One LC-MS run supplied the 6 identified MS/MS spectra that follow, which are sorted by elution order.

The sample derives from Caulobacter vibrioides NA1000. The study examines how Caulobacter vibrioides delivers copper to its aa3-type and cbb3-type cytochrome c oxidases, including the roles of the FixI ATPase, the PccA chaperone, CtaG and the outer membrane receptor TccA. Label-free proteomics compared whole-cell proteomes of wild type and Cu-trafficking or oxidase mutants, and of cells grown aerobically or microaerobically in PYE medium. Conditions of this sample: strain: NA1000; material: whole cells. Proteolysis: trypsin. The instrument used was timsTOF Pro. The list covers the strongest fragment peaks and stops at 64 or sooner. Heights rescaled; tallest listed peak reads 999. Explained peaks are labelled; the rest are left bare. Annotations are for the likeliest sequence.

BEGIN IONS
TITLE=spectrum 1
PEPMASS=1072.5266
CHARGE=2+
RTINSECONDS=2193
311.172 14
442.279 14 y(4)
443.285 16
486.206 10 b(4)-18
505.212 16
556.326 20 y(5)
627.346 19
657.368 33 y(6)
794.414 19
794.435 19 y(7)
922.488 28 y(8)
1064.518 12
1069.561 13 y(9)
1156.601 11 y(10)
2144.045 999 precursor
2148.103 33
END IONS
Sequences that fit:
1) IC[+57.0215]TELEELSFQHTNPVAR, probability 0.90
Backbone bonds with an ion: 7 of 17 | Neutral mass: 2143.039 Da

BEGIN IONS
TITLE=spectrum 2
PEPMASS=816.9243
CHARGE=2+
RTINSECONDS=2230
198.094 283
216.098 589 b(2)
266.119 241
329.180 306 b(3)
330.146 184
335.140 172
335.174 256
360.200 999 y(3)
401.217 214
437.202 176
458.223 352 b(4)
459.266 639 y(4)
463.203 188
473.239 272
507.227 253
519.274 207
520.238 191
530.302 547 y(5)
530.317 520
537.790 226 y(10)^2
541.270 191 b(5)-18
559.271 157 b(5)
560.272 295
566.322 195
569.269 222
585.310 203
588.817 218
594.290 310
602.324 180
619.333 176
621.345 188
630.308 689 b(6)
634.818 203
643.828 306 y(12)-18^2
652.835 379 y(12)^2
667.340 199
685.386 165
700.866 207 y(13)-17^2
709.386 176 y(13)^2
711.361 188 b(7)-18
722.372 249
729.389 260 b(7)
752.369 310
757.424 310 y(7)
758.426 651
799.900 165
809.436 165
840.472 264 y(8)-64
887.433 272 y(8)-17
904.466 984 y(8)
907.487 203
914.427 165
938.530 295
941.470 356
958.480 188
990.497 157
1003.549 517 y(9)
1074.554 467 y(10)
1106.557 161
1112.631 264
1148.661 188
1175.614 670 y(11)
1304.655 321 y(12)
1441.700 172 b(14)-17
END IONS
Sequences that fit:
1) SQLETAVM[+15.9949]NLAVNAR, probability 0.99
Backbone bonds with an ion: 10 of 14 | Neutral mass: 1631.834 Da

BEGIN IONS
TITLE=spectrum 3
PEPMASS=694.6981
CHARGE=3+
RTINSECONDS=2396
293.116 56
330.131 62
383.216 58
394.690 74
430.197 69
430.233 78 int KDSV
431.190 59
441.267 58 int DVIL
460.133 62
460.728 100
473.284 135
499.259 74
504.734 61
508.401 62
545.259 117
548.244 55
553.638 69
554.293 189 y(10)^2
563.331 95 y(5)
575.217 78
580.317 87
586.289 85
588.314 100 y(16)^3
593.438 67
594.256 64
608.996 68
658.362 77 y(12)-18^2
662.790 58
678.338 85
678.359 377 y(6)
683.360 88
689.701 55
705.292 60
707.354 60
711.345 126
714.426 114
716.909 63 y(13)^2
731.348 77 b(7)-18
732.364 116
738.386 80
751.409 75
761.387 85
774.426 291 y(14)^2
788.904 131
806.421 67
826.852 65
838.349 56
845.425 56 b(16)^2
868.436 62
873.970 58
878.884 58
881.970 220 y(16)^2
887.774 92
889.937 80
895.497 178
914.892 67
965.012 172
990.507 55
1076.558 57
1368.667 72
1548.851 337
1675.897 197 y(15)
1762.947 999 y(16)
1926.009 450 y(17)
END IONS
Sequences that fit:
1) GVYSQDVILKDSVDIGAFR, probability 0.99
Backbone bonds with an ion: 9 of 18 | Neutral mass: 2081.072 Da

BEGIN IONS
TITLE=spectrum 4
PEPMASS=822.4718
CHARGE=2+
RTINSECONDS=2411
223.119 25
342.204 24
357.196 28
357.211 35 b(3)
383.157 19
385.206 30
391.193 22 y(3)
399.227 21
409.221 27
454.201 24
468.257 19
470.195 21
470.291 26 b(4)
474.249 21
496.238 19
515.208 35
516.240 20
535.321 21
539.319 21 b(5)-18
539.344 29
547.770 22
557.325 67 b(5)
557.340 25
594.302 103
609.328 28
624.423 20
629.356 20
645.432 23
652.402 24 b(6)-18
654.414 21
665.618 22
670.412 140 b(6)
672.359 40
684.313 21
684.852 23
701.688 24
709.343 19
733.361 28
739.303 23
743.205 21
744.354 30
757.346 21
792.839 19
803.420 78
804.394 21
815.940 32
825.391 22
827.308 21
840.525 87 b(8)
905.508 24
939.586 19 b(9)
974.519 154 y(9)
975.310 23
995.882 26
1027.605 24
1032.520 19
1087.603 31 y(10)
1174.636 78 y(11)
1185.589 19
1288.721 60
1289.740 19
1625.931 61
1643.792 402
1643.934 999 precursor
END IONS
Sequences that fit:
1) DKLLSLGLVSNIESR, probability 0.99
Backbone bonds with an ion: 7 of 14 | Neutral mass: 1642.929 Da

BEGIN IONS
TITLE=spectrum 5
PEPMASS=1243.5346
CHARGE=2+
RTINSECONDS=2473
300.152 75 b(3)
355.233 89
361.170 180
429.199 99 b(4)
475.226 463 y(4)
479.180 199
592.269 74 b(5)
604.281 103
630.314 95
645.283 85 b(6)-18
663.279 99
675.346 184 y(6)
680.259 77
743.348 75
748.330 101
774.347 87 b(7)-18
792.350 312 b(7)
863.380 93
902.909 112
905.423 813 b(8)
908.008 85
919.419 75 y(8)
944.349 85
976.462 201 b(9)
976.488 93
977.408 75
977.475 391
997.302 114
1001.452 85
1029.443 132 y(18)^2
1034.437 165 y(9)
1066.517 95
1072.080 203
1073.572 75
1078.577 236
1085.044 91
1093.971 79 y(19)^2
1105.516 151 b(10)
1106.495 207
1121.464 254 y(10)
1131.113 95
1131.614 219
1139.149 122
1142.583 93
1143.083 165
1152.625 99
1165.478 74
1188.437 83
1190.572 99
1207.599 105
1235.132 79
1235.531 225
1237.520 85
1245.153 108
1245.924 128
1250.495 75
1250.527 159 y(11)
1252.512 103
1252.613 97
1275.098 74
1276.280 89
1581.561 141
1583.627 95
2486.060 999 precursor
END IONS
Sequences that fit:
1) DALEYAELAEMESDEDSLNDAR, probability 0.99
Backbone bonds with an ion: 13 of 21 | Neutral mass: 2485.055 Da

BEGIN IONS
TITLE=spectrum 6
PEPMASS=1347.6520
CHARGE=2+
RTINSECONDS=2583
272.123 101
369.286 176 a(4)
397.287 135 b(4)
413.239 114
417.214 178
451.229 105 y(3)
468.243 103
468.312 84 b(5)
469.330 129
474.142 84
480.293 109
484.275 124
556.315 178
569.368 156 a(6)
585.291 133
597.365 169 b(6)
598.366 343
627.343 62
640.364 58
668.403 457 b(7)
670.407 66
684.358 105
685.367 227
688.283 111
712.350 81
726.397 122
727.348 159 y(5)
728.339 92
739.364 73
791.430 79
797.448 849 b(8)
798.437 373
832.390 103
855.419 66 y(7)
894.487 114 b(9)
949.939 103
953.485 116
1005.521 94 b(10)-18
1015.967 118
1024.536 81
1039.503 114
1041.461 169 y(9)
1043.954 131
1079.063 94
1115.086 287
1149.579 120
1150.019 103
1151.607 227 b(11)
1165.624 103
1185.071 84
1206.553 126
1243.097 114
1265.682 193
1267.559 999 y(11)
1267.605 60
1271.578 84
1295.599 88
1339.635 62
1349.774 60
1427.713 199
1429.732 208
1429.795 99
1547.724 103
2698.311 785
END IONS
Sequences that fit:
1) LVALAEAEPEQLYPEGEGAFEFER, probability 0.90
Backbone bonds with an ion: 12 of 23 | Neutral mass: 2693.289 Da